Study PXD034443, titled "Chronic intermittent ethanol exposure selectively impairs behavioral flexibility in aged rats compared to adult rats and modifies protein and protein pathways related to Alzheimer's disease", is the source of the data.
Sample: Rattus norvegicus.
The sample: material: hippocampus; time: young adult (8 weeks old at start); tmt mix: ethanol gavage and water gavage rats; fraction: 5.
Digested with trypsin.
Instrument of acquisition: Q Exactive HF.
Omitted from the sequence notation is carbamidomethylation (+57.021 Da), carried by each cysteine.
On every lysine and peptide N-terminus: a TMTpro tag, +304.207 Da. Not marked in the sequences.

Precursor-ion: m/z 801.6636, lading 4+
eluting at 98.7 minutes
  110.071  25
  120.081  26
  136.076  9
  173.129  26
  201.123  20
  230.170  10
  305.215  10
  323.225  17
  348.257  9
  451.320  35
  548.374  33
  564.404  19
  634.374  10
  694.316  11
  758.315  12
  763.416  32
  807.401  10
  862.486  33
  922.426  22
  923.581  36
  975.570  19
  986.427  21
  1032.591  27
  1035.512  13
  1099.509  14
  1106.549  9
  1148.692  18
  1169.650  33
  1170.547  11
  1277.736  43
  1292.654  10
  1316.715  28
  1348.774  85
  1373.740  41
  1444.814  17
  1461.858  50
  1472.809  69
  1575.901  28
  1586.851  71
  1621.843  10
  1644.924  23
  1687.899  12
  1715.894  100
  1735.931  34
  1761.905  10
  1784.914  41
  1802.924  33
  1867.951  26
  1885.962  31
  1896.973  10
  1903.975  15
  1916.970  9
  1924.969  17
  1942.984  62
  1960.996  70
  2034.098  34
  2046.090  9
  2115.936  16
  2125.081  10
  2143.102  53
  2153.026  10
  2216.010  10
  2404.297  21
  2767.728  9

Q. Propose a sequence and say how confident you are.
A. KADPQEAINCLNAAIDIYTDM(+15.99)GR (confident, 99%)

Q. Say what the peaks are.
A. 136.076: imm. Y, 305.215: tag ion, 694.316: y6-CH4SO, 758.315: y6, 807.401: y7-CH4SO, 922.426: y8-CH4SO, 923.581: b3, 986.427: y8, 1035.512: y9-CH4SO, 1099.509: y9, 1106.549: y10-CH4SO, 1148.692: b5, 1170.547: y10, 1277.736: b6, 1348.774: b7, 1461.858: b8, 1575.901: b9, 1735.931: b10, 2034.098: b13

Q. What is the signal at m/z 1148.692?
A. That's b5 at m/z 1148.692, in other words the first 5 residues (KADPQ), charge 1+.

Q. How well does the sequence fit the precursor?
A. The m/z should be 801.6635 in theory, so the error is +0.2 ppm.

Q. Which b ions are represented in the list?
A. b3, b5, b6, b7, b8, b9, b10 and b13.

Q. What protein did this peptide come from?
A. Beta-soluble NSF attachment protein (Napb, P85969), residues 94 to 116.